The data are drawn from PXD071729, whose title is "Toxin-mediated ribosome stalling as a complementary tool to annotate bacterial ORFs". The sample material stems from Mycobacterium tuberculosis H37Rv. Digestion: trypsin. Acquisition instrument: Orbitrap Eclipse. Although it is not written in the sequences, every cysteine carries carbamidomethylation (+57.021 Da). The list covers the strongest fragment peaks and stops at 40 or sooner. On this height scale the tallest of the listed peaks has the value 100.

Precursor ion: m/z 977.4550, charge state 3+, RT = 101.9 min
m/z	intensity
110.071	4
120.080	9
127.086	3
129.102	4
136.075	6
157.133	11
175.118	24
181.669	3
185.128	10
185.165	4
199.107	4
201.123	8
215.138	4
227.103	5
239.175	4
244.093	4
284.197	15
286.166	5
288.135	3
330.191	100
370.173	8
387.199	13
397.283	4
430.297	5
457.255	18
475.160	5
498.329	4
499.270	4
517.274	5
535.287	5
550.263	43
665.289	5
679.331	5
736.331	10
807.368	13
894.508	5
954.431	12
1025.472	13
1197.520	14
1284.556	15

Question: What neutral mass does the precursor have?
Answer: Neutral mass: 2929.343 Da; formula: (m/z − 1.00728) × 3.

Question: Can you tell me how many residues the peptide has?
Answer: 29 residues long.

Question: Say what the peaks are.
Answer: 175.12 [y1+], 387.20 [y3+], 550.26 [y4+], 665.29 [y5+], 736.33 [y6+], 807.37 [y7+], 954.43 [y8+], 1025.47 [y9+], 1197.52 [y11+], 1284.56 [y12+], 185.13 [b2+], 284.20 [b3+], 397.28 [b4+], 498.33 [b5+], 370.17 [y3-NH3+], 894.51 [b10-H2O+], 157.13 [a2+], 201.12 [internal-LS], 215.14 [internal-LT], 244.09 [internal-GAD], 120.08 [imm F], 136.08 [imm Y]

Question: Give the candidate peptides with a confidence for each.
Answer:
1) AIVLTGQGTAFCAGADLSGDAFAADYPDR (99%)

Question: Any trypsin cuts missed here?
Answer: Zero missed sites.